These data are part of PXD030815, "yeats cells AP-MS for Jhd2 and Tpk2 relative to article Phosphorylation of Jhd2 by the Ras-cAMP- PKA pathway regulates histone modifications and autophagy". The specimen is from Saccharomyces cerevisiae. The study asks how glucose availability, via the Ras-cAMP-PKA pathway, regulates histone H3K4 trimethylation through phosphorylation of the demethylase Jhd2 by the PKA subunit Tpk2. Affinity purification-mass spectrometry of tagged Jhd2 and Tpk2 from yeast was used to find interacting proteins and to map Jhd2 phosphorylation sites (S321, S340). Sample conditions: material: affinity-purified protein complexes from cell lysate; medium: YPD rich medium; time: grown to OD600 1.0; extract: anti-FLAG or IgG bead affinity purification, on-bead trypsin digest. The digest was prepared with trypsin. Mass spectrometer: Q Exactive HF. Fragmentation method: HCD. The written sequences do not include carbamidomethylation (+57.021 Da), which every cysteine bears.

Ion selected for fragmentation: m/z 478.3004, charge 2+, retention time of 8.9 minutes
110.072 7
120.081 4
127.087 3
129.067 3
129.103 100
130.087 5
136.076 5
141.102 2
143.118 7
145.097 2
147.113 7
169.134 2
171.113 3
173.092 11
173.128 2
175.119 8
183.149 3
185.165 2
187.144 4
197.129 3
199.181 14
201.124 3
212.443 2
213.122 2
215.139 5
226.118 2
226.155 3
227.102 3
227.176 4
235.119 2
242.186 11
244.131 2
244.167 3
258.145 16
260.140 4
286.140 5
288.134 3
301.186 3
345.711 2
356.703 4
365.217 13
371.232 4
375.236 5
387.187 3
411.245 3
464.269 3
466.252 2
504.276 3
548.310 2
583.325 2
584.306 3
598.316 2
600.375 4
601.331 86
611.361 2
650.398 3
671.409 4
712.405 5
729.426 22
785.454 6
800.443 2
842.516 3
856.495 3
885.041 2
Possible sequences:
1) LLKPELSR, probability 99%
Mods: none
Chemical formula: C43H78N12O12
Calculated monoisotopic mass: 954.5862 Da
Precursor error: +0.0 ppm
Protein's organism: Saccharomyces cerevisiae
Measured neutral mass: 954.586 Da
Peptide ends: one end was not made by the enzyme
Order taken from the database: L6-S7
What each peak is:
175.119 → y(1)
375.236 → y(3)
504.276 → y(4)
601.331 → y(5)
729.426 → y(6)
365.217 → y(6)++
842.516 → y(7)
227.176 → b(2)
244.131 → y(4)-NH3++
583.325 → y(5)-H2O
584.306 → y(5)-NH3
712.405 → y(6)-NH3
356.703 → y(6)-NH3++
199.181 → a(2)